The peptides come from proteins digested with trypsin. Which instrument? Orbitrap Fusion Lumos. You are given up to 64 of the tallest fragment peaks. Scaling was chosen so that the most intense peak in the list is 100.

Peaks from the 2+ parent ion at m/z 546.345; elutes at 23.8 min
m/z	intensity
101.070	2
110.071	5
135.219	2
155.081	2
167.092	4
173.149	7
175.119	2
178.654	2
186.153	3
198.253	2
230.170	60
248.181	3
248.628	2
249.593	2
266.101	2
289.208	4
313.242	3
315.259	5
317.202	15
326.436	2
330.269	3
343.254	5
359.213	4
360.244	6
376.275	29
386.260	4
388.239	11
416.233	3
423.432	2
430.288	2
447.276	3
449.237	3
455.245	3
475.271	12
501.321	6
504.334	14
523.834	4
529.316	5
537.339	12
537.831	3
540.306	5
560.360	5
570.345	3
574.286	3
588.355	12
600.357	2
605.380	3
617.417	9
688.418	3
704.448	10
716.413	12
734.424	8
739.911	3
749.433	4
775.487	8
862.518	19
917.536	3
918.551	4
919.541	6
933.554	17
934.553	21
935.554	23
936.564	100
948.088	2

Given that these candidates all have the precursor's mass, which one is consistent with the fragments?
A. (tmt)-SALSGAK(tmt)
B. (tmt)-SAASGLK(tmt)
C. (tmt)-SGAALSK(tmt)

(tmt)-SALSGAK(tmt), candidate A. The matched b and y ions number 9 for A, 6 for B and 4 for C.

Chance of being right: 90%
Peaks accounted for: 230.170 is intact tag | 289.208 is a1 | 317.202 is b1 | 360.244 is a2 | 376.275 is y1 | 388.239 is b2 | 430.288 is y2-NH3 | 501.321 is b3 | 504.334 is y3 | 537.339 is precursor-H2O²⁺ | 537.831 is precursor-NH3²⁺ | 560.360 is a4 | 570.345 is b4-H2O | 588.355 is b4 | 688.418 is a6 | 704.448 is y5 | 716.413 is b6 | 775.487 is y6